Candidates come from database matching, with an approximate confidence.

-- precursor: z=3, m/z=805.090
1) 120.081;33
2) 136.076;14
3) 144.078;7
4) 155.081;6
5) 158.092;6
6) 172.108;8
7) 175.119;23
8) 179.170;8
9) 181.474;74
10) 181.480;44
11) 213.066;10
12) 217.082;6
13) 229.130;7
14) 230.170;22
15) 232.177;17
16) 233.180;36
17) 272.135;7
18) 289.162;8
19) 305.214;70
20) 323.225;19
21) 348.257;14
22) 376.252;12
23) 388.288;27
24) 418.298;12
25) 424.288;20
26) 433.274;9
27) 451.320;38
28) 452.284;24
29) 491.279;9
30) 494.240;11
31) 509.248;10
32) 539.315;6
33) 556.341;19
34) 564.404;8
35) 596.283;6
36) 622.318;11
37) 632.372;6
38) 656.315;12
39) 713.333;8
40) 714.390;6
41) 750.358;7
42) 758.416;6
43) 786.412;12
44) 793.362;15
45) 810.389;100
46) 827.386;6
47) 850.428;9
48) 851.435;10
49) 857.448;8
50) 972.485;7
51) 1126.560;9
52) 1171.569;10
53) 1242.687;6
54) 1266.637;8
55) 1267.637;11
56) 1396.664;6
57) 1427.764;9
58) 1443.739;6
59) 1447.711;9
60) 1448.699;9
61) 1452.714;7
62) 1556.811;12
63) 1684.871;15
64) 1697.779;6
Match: [TMTpro]-FSW[Trp->Kynurenin]GAEGQK[TMTpro]PGFGYGGR
Estimated confidence: 90%
Alternatives: none in contention
Modified residues: a TMTpro tag on the N-terminus, oxidation to kynurenine on W3 and a TMTpro tag on K9
Calculated monoisotopic mass: 2412.2472 Da
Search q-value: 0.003
Fragment ions: 120.08 immonium F; 136.08 immonium Y; 158.09 y1-NH3; 175.12 y1; 272.14 y3-NH3; 289.16 y3; 305.21 intact tag; 424.29 a1; 452.28 b1; 509.25 y5; 539.32 b2; 656.32 y6; 713.33 y7; 714.39 y11++; 758.42 a4; 786.41 b4; 793.36 y8-NH3; 810.39 y8; 857.45 b5; 972.49 y16-H2O++; 1171.57 b8; 1242.69 y9; 1427.76 y11; 1556.81 y12; 1684.87 y14

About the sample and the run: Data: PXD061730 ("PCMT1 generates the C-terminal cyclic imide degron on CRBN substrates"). Organisms in this study: Homo sapiens and Mus musculus. The sample: run type: fraction series; material: hippocampus; tmt channels: wild type and Crbn knockout mice (4 each); fraction: 10. The protease used was trypsin. Fragmentation: HCD; instrument: Orbitrap Eclipse.